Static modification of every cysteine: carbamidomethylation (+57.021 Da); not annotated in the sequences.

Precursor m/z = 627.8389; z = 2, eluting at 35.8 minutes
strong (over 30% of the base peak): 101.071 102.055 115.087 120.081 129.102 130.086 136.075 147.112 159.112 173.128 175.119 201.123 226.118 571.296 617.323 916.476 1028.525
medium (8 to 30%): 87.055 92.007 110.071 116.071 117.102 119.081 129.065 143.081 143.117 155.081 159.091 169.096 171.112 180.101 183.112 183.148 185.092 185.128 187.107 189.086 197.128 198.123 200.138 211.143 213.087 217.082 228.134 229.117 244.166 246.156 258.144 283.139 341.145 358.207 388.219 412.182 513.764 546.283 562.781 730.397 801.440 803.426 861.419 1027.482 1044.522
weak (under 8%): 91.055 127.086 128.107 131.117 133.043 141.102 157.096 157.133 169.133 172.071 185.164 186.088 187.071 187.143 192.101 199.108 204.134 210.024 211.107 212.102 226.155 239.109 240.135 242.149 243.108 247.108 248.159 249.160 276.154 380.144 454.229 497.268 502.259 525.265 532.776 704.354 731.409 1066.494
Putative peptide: LPQDALAGNVEK 99%
Modified residues: none
Share of listed intensity explained: 35%
Precursor neutral mass: 1253.663 Da
Peak annotations:
87.055 imm N
101.071 imm Q
102.055 imm E
129.102 y1-18
130.086 y1-17
147.112 y1
183.148 a2
211.143 b2
242.149 int LAG
243.108 int AGN
258.144 y2-18
276.154 y2
341.145 int PQD
412.182 int PQDA
454.229 b4
497.268 a5
513.764 y10-18(2+)
525.265 b5
546.283 y5
562.781 y11-17(2+)
571.296 y11(2+)
617.323 y6
730.397 y7
801.440 y8
916.476 y9
1044.522 y10

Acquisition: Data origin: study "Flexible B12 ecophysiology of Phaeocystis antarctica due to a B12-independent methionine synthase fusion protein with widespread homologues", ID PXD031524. The biological source of the sample is Phaeocystis antarctica. Protein digestion was performed with trypsin. What were the spectra measured on? Q Exactive.